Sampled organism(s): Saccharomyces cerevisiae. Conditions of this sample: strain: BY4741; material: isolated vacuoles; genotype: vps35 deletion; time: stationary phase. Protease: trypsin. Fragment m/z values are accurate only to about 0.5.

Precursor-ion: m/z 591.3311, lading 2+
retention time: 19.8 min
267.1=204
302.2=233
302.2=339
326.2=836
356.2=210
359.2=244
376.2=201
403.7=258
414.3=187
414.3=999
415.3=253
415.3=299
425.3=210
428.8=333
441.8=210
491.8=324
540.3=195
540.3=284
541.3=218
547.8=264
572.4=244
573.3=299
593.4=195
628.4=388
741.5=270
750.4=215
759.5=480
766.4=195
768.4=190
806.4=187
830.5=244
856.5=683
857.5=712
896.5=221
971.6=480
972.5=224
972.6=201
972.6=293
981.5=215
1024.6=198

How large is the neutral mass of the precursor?
The expression (m/z − 1.00728) × 2 evaluates to 1180.648 Da.

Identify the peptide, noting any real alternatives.
PIDPMTIPGLK [high]

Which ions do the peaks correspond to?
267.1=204 [none]
302.2=233 [none]
302.2=339 [none]
326.2=836 [b3]
356.2=210 [none]
359.2=244 [none]
376.2=201 [none]
403.7=258 [none]
414.3=187 [none]
414.3=999 [y4]
415.3=253 [y4 iso1]
415.3=299 [none]
425.3=210 [none]
428.8=333 [y8++]
441.8=210 [none]
491.8=324 [none]
540.3=195 [none]
540.3=284 [none]
541.3=218 [none]
547.8=264 [none]
572.4=244 [none]
573.3=299 [none]
593.4=195 [none]
628.4=388 [y6]
741.5=270 [y7-H2O]
750.4=215 [b7-H2O]
759.5=480 [y7]
766.4=195 [none]
768.4=190 [b7]
806.4=187 [none]
830.5=244 [none]
856.5=683 [y8]
857.5=712 [none]
896.5=221 [none]
971.6=480 [y9]
972.5=224 [y9 iso1]
972.6=201 [none]
972.6=293 [none]
981.5=215 [none]
1024.6=198 [none]

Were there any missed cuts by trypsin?
None were missed.

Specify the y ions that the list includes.
y4, y6, y7, y8 and y9.

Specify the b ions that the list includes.
b3 and b7.